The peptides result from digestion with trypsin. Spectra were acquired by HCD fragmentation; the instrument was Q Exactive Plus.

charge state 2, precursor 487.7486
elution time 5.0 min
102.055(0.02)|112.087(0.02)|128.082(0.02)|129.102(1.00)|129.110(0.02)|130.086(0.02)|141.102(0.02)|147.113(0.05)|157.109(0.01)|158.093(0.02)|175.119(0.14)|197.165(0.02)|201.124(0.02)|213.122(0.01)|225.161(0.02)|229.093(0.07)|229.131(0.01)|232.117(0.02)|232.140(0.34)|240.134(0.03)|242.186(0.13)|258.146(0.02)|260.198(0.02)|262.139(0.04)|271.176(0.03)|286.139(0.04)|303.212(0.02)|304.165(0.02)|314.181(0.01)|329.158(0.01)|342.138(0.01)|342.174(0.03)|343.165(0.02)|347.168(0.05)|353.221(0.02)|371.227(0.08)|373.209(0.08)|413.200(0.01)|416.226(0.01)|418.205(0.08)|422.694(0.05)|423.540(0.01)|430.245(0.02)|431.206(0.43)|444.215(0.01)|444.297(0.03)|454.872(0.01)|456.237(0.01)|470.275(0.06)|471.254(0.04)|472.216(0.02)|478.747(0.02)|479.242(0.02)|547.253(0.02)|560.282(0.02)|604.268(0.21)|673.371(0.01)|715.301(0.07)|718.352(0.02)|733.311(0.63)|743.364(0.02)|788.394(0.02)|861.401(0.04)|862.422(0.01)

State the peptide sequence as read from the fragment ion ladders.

The neutral mass of the precursor (m/z 487.7486, 2+) is 973.483 Da.

y series | from C-terminus | start H2O + H+ (19.018):
y1 175.119: +156.101 = R
y2 232.140: +57.021 = G
y3 347.168: +115.028 = a gap consistent with D
y4 418.205: +71.037 = A
y? 604.268: +186.063 = a gap, perhaps W, or A + D, or E + G
y? 733.311: +129.043 = E
y? 861.401: +128.090 = K
The gap from the last y ion to the whole peptide (MH+) is 113.09, which corresponds to L/I

b series, N-terminal residue first, counted from a proton (1.007):
b2 242.186: +241.179 = a gap, perhaps K + L/I
b3 371.227: +129.041 = E
b? 743.364: +372.137 = a stretch of undetermined residues
How far from the last b ion to MH+ minus water? 213.12 = a gap, perhaps G + R, or N + V

Combined: LKE[gap 186.063]A[gap 115.028]GR. These steps give only the mass of each gap. Read L as L or I.

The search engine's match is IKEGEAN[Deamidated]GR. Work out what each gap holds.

Gap 186.063 -> GE (186.064)
Gap 115.028 -> N[Deamidated] (115.027)
The whole peptide comes to 973.483 Da, against 973.483 measured.

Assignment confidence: near certain
What each peak is: 175.119 y1 +R, 232.140 y2 +G, 347.168 y3 +N[Deamidated], 418.205 y4 +A, 604.268 y6 +GE, 733.311 y7 +E, 861.401 y8 +K, 431.206 y8 2+, 242.186 b2 +IK, 371.227 b3 +E, 743.364 b7, 157.109 y1-H2O, 158.093 y1-NH3, 329.158 y3-H2O, 715.301 y7-H2O, 422.694 y8-NH3 2+, 225.161 b2-NH3, 353.221 b3-H2O, 478.747 precursor-H2O 2+, 240.134 internal KE-H2O, 258.146 internal KE, 102.055 imm E, 112.087 imm R-NH3